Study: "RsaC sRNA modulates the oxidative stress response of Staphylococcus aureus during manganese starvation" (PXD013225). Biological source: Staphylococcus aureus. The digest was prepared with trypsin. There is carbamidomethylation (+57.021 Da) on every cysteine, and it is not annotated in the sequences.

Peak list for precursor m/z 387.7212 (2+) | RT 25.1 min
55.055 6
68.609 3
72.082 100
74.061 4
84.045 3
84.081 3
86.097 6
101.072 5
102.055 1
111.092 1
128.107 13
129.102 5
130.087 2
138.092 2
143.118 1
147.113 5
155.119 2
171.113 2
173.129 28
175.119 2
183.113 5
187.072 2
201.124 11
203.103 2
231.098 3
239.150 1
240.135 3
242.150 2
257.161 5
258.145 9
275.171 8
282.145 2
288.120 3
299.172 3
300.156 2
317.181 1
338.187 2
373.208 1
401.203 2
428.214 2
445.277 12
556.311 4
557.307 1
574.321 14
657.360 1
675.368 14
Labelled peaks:
  147.113 y1+
  275.171 y2+
  445.277 y4+
  574.321 y5+
  675.368 y6+
  338.187 y6++
  201.124 b2+
  129.102 y1-H2O+
  130.087 y1-NH3+
  257.161 y2-H2O+
  258.145 y2-NH3+
  556.311 y5-H2O+
  657.360 y6-H2O+
  183.113 b2-H2O+
  173.129 a2+
  143.118 internal-GL-CO
  171.113 internal-GL
  187.072 internal-EG
  203.103 internal-TE-CO
  231.098 internal-TE
  242.150 internal-LQ
  282.145 internal-EGL-H2O
  288.120 internal-TEG
  299.172 internal-GLQ
  300.156 internal-EGL
  401.203 internal-TEGL
  428.214 internal-EGLQ
  72.082 immonium V
  74.061 immonium T
  84.045 immonium E-H2O
  84.081 immonium K-NH3
  86.097 immonium L/I
  101.072 immonium Q
  102.055 immonium E
Peptide: VTEGLQK
Confidence in the match: 0.99
Precursor error: -0.6 ppm | Cleavages seen: 5 of 6 | Neutral mass: 773.428 Da | Order not shown by the fragments: G4-L5